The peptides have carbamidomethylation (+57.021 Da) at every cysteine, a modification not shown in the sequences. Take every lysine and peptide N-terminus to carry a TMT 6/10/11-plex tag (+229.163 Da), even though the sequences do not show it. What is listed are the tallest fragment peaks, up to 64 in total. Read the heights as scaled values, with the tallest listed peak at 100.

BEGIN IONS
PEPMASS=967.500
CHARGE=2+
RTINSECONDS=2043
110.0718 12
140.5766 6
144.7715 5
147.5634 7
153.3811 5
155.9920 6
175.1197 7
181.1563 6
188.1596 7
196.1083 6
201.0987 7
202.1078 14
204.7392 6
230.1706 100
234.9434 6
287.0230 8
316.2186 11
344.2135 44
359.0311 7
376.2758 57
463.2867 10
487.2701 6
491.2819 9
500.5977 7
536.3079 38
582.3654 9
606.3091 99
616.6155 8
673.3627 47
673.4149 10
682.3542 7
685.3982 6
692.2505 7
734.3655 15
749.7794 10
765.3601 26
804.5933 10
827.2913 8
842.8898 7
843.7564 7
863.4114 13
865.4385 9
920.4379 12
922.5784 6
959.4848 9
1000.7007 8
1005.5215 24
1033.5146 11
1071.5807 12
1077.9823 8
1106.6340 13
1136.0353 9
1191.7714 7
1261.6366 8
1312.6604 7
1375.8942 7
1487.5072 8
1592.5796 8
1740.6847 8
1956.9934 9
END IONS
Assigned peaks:
- 110.0718: imm(H)
- 230.1706: tag ion
- 316.2186: a1
- 344.2135: b1
- 376.2758: y1
- 463.2867: a2
- 491.2819: b2
- 536.3079: y2
- 606.3091: b3
- 673.3627: y3
- 734.3655: b4
- 863.4114: b5
- 920.4379: b6
- 1005.5215: a7
- 1033.5146: b7
- 1071.5807: y7
- 1261.6366: b9
Best candidate: NFDQEGLVEHCK
Estimated probability: 99%
Other contenders: none
Modified residues: only the fixed ones
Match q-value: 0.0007
Source protein: E3 ubiquitin-protein ligase RNF114 (Rnf114, Q9ET26)
Residues: 151-162
Species: Mus musculus

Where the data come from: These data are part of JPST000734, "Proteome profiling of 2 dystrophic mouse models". The sample is from Mus musculus. Sample details: strain: C57BL/6 background; material: tibialis anterior muscle; health: mixed: healthy and Duchenne muscular dystrophy models; time: 16 weeks of age; multiplexed genotypes: wild type, mdx, mdx52 (3 mice each); fraction: IEF fraction 63. Proteolysis: trypsin. The instrument in this experiment was Q Exactive; ions were fragmented by HCD.